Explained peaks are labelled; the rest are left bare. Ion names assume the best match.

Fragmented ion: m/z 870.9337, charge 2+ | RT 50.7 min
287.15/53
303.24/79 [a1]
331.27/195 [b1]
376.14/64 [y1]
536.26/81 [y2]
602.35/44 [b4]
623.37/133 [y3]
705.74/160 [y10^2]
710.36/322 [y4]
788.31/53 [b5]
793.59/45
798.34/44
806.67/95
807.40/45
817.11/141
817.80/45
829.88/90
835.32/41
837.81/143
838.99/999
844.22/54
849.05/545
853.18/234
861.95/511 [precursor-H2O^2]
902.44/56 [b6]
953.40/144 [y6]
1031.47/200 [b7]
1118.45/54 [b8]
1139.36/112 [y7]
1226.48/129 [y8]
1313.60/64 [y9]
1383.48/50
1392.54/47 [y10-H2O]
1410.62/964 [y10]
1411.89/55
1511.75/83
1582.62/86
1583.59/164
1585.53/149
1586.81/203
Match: [TMT6plex]-TPSSWNESSC[Carbamidomethyl]K[TMT6plex] (very high, 99%)
PTMs: a TMT 6/10/11-plex tag on the N-terminus, carbamidomethylation on C10 and a TMT 6/10/11-plex tag on K11
Chemical formula: C68[13C]8H119N17[15N]2O25S
Precursor error: -1.5 ppm
Share of listed intensity explained: 50%
Bond coverage: 10 of 10
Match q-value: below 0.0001
Source protein: Trinucleotide repeat-containing gene 6B protein (Tnrc6b, Q8BKI2)
Protein positions: 755-765
Measured neutral mass: 1739.853 Da
Order not shown by the fragments: none

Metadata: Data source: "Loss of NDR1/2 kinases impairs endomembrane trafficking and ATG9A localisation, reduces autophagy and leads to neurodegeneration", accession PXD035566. Species sampled: Mus musculus. Sample details: strain: C57BL/6J background; material: hippocampus; time: postnatal day 20; extract: total proteome (phospho-enrichment flow-through), high-pH reversed-phase fraction; tmt mix: 5 control and 5 Ndr1/2 double knockout hippocampi; fraction: high-pH fraction 4. The enzyme used for digestion was trypsin. Peptides were fragmented with CID and the spectra were recorded on Orbitrap Eclipse. Fragment m/z values are accurate only to about 0.5.